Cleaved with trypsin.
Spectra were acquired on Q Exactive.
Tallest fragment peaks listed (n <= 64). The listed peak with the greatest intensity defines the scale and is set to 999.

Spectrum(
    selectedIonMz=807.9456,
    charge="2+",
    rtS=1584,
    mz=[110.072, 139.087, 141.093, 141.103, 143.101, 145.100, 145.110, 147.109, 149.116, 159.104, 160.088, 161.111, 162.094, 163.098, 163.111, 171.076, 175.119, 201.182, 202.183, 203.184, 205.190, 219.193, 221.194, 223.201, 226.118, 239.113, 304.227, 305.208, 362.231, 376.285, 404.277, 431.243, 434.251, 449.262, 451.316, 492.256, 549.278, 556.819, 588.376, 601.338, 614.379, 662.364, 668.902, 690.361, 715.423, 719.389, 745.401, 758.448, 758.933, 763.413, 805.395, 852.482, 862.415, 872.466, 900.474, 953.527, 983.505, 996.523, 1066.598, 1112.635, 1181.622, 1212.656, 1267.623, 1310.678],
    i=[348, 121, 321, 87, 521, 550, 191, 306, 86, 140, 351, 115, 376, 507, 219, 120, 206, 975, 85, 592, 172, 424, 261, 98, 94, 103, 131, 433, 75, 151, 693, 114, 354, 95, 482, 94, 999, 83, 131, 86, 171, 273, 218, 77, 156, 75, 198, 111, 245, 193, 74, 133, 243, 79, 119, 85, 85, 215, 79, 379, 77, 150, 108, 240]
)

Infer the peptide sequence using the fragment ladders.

For the precursor at m/z 807.9456 in charge state 2+, the neutral mass is 1613.877 Da.

y ladder, starting at 19.018 for water plus a proton, read from the C-terminus:
y1 451.316: +432.298 = K(+304.21)
y2 614.379: +163.063 = Y
y3 715.423: +101.044 = T
y4 852.482: +137.059 = H
y5 953.527: +101.045 = T
y6 1066.598: +113.071 = L/I
y7 1181.622: +115.024 = D
Taking the last y ion from MH+ leaves 433.26 = E with the terminal +304.21

b ladder (N-terminus first), start = proton (1.007):
b1 434.251: +433.244 = E with the terminal +304.21
b2 549.278: +115.027 = D
b3 662.364: +113.086 = L/I
b4 763.413: +101.049 = T
b5 900.474: +137.061 = H
From: last b ion; to: whole peptide (MH+ - H2O); difference: 696.40 = an unresolved gap

The match is the peptide [iTRAQ8plex]-EDITHTYK[iTRAQ8plex]. Its calculated mass is 1613.887 Da. The ladders do not distinguish L from I.

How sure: confident, 99%
Matched peaks:
imm H 110.072
tag ion 305.208
b1 434.251
y1 451.316
b6-H2O(2+) 492.256
b2 549.278
y2 614.379
b3 662.364
y3 715.423
b4-H2O 745.401
b4 763.413
y4 852.482
b5 900.474
y5 953.527
b6-H2O 983.505
y6 1066.598
y7 1181.622